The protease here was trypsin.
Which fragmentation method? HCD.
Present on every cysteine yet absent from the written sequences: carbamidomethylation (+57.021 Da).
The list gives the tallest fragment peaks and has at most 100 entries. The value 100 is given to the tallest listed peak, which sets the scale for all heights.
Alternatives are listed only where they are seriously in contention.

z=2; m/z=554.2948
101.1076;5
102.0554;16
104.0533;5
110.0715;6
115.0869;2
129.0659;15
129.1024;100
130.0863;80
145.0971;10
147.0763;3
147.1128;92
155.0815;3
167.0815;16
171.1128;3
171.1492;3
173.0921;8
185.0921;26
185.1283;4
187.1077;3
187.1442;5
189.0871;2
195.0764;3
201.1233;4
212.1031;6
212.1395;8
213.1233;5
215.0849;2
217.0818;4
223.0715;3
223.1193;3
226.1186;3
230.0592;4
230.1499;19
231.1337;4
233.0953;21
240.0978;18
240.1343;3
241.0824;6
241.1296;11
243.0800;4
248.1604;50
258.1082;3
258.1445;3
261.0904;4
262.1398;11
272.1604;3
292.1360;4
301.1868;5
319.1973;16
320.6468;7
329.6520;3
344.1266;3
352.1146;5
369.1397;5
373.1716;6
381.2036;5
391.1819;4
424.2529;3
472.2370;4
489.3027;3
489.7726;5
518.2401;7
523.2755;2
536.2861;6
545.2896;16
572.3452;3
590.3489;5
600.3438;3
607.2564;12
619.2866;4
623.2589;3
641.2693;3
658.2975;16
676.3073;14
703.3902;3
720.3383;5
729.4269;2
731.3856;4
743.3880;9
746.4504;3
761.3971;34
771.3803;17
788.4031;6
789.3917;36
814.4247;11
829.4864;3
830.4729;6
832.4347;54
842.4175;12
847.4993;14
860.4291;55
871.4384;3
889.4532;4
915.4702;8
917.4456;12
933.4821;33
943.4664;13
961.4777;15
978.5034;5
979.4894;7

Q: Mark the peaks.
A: 101.1076 is immonium K, 102.0554 is a1, 104.0533 is immonium M, 129.1024 is y1-H2O, 130.0863 is y1-NH3, 145.0971 is internal-AT-CO, 147.1128 is y1, 155.0815 is internal-AT-H2O, 171.1128 is internal-GL, 173.0921 is internal-AT, 185.1283 is internal-LA, 230.1499 is y2-H2O, 231.1337 is y2-NH3, 233.0953 is a2, 243.0800 is b2-H2O, 248.1604 is y2, 261.0904 is b2, 272.1604 is internal-TGL, 301.1868 is y3-H2O, 319.1973 is y3, 329.6520 is b6-H2O²⁺, 344.1266 is b3-H2O, 424.2529 is y8²⁺, 472.2370 is b9-H2O²⁺, 489.3027 is y5, 489.7726 is y9²⁺, 518.2401 is b4, 545.2896 is p-H2O²⁺, 572.3452 is y6-H2O, 590.3489 is y6, 619.2866 is b5, 658.2975 is b6-H2O, 676.3073 is b6, 729.4269 is y7-NH3, 746.4504 is y7, 761.3971 is a7, 771.3803 is b7-H2O, 789.3917 is b7, 829.4864 is y8-H2O, 830.4729 is y8-NH3, 832.4347 is a8, 842.4175 is b8-H2O, 847.4993 is y8, 860.4291 is b8, 933.4821 is a9, 943.4664 is b9-H2O, 961.4777 is b9

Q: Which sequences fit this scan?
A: EMTRTGLATK
Probability correct: 99%

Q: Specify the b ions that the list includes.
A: b2, b4, b5, b6, b7, b8 and b9.

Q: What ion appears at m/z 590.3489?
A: Assignment for m/z 590.3489: y6, i.e. the last 6 residues (TGLATK), charge 1+.